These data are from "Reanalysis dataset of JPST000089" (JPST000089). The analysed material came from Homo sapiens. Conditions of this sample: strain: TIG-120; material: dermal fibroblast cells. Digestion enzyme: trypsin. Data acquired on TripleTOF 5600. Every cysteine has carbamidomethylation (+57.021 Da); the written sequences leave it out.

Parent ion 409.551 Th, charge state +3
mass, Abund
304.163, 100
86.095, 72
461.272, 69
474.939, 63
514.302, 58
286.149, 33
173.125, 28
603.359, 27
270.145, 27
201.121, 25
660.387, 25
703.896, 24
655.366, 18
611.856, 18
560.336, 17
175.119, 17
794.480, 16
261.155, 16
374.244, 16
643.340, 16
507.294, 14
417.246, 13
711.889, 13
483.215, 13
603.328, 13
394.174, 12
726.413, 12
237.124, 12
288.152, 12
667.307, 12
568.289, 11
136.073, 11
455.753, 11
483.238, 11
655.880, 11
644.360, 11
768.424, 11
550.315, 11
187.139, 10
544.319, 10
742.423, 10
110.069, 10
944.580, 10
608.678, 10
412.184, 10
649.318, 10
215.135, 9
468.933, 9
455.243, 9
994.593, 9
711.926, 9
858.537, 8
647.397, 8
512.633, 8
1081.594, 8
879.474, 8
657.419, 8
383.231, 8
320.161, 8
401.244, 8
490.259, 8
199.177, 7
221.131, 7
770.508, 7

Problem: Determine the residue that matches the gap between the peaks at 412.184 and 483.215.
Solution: gap=71.031; residue=alanine (A); residue mass=71.037

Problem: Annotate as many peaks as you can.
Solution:
y2	261.155
y3	374.244
y4	461.272
y5	560.336
b3	412.184
b4	483.215
b6	667.307
y7-18	726.413
b3-18	394.174
a2	237.124
int(TFA)	320.161
Imm-L/I	86.095
Imm-Y	136.073

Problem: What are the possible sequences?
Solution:
1) YTFAPSVSLNK [99%]

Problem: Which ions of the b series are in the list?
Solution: b3, b4 and b6.

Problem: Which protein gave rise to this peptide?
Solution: PDZ and LIM domain protein 7 (PDLIM7, Q9NR12), residues 104 to 114.